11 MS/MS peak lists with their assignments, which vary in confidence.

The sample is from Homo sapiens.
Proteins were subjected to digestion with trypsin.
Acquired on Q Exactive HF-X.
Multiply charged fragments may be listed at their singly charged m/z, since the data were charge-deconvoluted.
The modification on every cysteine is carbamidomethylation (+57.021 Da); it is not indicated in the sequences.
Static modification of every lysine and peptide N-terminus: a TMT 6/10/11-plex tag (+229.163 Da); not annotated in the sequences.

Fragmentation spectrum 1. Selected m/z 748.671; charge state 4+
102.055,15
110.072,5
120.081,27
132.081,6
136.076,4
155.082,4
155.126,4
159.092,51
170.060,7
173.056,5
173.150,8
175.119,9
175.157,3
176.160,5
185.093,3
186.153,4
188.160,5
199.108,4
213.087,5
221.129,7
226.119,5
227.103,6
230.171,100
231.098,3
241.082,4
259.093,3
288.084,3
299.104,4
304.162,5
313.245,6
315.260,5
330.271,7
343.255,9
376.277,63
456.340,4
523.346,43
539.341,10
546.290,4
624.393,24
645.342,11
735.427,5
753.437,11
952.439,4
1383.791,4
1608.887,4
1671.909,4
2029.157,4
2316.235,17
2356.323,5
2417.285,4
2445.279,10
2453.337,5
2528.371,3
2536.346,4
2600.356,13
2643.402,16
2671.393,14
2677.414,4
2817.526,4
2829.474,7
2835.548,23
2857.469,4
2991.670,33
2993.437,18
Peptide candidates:
* LIYSGKQMNDEKTAADYK [75%]
* other [25%]
Explained peaks: imm(E) (102.055), imm(Y) (136.076), tag ion (230.171), a_1 (315.260), b_1 (343.255), y_1 (376.277), b_2 (456.340), y_2 (539.341), y_8 (1383.791), b_10 (1608.887), b_16 (2453.337), y_16 (2536.346), parent (2991.670)

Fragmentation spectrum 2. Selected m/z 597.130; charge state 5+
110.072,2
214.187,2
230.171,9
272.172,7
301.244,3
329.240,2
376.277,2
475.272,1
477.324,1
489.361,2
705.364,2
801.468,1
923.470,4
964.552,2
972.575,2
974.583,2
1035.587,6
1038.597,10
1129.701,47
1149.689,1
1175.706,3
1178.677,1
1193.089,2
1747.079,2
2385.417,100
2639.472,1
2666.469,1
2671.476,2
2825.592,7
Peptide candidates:
* ACVKTYHYHCGVQDKAK [60%]
* other [40%]
Explained peaks: imm(H) (110.072), tag ion (230.171), y_1 (376.277), y_6-NH3 (1129.701)

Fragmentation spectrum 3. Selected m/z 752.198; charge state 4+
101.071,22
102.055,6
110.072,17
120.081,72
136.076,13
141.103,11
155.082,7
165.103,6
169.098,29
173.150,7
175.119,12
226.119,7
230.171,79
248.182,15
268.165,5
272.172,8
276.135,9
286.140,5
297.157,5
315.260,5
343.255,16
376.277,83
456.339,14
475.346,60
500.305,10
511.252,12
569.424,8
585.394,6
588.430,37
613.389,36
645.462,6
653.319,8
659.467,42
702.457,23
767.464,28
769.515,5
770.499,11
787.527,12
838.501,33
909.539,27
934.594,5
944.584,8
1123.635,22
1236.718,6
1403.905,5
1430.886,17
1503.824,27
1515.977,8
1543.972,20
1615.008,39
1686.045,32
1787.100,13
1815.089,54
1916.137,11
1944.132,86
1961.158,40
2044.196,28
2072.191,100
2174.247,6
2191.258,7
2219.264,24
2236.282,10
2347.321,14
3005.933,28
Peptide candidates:
* KDLEEKLAAEEQFQALVK [99%]
Theoretical neutral mass: 3004.7620 Da
Cleavages seen: 15 of 17
Explained peaks: imm(Q) (101.071), imm(E) (102.055), imm(F) (120.081), tag ion (230.171), int QF (276.135), y_1 (376.277), y_2 (475.346), y_3 (588.430), y_4 (659.467), b_2 (702.457), y_5-NH3 (770.499), y_5 (787.527), y_6 (934.594), b_4 (944.584), b_6 (1430.886), a_7 (1515.977), b_7 (1543.972), b_8 (1615.008), b_9 (1686.045), a_10 (1787.100), b_10 (1815.089), y_13-NH3 (1916.137), b_11 (1944.132), y_14-H2O (2044.196), b_12 (2072.191), y_15 (2191.258), b_13 (2219.264), b_14 (2347.321)

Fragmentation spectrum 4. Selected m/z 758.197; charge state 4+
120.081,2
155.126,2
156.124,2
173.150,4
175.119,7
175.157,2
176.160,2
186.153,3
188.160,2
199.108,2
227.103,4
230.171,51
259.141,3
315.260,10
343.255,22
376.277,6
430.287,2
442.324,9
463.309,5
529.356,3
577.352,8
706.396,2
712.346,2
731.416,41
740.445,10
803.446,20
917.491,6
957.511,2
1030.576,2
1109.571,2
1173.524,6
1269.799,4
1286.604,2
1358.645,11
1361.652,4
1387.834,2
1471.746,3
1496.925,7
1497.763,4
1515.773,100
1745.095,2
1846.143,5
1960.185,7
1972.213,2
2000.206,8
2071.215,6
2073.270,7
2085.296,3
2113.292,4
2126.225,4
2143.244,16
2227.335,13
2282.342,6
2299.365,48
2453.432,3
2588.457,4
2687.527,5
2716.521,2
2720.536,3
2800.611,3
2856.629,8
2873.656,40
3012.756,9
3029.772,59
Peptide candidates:
* LVSSDPEINTKKINPENSK [99%]
Theoretical neutral mass: 3028.7580 Da
Cleavages seen: 16 of 18
Explained peaks: tag ion (230.171), a_1 (315.260), b_1 (343.255), y_1 (376.277), b_2 (442.324), y_2 (463.309), b_3 (529.356), y_3 (577.352), y_4 (706.396), b_5 (731.416), y_5 (803.446), y_6 (917.491), b_7 (957.511), y_7 (1030.576), y_8 (1387.834), y_9 (1745.095), y_10 (1846.143), y_11 (1960.185), a_12 (1972.213), b_12 (2000.206), y_12 (2073.270), a_13 (2085.296), b_13 (2113.292), b_14 (2227.335), y_14-NH3 (2282.342), y_14 (2299.365), b_16 (2453.432), y_17 (2588.457), y_18 (2687.527), parent (3029.772)

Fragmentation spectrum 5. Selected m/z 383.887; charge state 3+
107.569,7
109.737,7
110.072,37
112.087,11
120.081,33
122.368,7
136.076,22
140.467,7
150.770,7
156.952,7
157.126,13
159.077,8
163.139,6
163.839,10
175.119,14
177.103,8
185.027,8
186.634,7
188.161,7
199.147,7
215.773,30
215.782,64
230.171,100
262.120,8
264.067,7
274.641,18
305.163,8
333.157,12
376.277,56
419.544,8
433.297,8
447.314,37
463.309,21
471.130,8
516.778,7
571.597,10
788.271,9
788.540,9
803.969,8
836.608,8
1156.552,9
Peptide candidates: no reliable match

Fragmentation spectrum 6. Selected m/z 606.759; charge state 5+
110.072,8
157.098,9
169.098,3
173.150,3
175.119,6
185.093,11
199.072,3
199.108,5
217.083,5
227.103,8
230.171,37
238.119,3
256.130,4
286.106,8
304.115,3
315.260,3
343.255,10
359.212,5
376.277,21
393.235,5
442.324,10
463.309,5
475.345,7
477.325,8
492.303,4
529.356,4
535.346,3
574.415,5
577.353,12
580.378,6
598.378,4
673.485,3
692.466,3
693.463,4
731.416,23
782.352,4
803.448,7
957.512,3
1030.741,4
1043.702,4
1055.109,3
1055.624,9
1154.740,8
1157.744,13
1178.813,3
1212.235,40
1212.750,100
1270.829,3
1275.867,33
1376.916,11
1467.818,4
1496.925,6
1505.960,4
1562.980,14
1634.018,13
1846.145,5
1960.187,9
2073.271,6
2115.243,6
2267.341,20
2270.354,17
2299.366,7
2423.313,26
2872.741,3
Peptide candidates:
* LVSSDPEINTKKINPENSK [99%]
Theoretical neutral mass: 3028.7580 Da
Cleavages seen: 11 of 18
Explained peaks: tag ion (230.171), a_1 (315.260), b_1 (343.255), y_1 (376.277), b_2 (442.324), y_2 (463.309), b_3 (529.356), y_3 (577.353), b_4-H2O (598.378), b_5 (731.416), y_5 (803.448), b_7 (957.512), y_10 (1846.145), y_11 (1960.187), y_12 (2073.271), y_14 (2299.366)

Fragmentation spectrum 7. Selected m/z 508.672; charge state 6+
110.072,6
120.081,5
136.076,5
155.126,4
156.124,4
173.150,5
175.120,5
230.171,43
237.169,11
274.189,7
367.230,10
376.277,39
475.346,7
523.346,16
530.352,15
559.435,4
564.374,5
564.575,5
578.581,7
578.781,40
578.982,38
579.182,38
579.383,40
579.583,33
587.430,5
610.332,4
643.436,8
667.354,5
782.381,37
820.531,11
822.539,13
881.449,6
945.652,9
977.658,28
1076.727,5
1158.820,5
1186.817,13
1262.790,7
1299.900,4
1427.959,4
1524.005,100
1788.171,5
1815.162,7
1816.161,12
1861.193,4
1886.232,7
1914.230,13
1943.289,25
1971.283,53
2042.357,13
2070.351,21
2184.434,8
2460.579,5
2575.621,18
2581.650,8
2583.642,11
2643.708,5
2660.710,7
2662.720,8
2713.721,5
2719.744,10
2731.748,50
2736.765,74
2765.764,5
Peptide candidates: unknown

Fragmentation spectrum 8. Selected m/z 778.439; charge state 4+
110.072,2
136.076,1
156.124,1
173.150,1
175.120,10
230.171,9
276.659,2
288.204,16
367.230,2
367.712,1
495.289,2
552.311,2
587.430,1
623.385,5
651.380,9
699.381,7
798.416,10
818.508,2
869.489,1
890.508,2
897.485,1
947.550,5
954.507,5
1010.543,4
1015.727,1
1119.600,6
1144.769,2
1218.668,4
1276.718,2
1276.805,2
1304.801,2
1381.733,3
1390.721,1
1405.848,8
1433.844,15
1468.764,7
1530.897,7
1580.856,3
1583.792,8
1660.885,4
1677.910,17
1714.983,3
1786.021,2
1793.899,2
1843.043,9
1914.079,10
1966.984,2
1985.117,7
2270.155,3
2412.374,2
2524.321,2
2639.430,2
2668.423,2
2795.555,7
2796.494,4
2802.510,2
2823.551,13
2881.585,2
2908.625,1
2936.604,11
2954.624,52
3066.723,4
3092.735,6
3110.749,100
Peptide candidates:
* KAKECEPPSAGAAVTARPGQEIR [99%]
Theoretical neutral mass: 3109.7275 Da
Cleavages seen: 14 of 22
Explained peaks: y_1 (175.120), tag ion (230.171), y_2 (288.204), b_1 (587.430), y_6 (699.381), y_9-NH3 (1010.543), b_3 (1015.727), b_4 (1144.769), a_5 (1276.805), b_5 (1304.801), a_6 (1405.848), b_6 (1433.844), b_7 (1530.897), y_16 (1580.856), y_17-NH3 (1660.885), y_17 (1677.910), b_9 (1714.983), b_10 (1786.021), b_11 (1843.043), b_12 (1914.079), y_19 (1966.984), b_13 (1985.117), b_17 (2412.374), y_22 (2524.321), a_21 (2795.555), b_21 (2823.551), parent (3110.749)

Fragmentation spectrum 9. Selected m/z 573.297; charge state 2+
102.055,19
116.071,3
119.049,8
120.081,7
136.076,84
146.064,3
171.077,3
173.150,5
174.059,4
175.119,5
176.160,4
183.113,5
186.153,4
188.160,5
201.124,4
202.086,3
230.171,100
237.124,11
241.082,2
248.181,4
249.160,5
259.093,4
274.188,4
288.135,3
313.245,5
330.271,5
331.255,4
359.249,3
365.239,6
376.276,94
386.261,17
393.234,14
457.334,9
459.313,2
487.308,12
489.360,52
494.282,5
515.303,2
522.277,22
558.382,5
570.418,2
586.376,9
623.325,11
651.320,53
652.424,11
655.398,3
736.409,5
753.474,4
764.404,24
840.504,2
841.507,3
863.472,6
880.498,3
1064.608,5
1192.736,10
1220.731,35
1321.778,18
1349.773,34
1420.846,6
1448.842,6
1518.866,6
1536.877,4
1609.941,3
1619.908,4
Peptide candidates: none found

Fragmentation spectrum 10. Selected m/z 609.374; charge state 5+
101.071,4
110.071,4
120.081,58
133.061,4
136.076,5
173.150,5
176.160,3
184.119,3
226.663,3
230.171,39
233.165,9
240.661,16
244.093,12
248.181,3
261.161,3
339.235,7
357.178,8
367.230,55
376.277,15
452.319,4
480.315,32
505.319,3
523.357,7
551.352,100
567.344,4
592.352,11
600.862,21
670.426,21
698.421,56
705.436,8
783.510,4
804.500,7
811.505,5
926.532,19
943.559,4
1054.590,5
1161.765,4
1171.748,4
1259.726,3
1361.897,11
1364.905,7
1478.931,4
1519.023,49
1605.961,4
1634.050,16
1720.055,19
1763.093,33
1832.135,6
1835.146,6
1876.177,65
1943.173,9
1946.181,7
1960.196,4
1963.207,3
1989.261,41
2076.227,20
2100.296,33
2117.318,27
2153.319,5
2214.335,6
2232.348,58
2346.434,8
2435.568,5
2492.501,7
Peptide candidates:
* HLAFIDQLIEDKKVLSEK [99%]
Theoretical neutral mass: 3041.8300 Da
Cleavages seen: 17 of 17
Explained peaks: imm(Q) (101.071), imm(H) (110.071), imm(F) (120.081), b_1++ (184.119), tag ion (230.171), int FI-CO (233.165), b_2++ (240.661), int DQ (244.093), int FI (261.161), a_1 (339.235), int IDQ (357.178), b_1 (367.230), y_1 (376.277), a_2 (452.319), b_2 (480.315), y_2 (505.319), a_3 (523.357), b_3 (551.352), y_3 (592.352), a_4 (670.426), b_4 (698.421), y_4 (705.436), a_5 (783.510), y_5 (804.500), b_5 (811.505), b_6 (926.532), b_7 (1054.590), y_6 (1161.765), y_7 (1519.023), y_8 (1634.050), y_9 (1763.093), y_10 (1876.177), y_11 (1989.261), y_12-NH3 (2100.296), y_12 (2117.318), y_13-H2O (2214.335), y_13 (2232.348), y_15 (2492.501)

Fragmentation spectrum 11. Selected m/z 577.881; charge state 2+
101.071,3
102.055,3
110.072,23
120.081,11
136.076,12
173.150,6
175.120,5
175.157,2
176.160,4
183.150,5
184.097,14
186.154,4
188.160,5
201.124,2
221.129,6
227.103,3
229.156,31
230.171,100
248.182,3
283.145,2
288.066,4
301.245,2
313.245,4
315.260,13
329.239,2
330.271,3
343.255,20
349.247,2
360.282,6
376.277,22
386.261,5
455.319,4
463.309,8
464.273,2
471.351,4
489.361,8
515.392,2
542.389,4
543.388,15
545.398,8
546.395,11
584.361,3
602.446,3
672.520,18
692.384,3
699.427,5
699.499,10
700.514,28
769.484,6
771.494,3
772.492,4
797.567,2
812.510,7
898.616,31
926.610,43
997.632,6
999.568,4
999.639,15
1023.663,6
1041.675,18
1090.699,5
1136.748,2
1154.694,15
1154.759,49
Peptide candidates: unidentified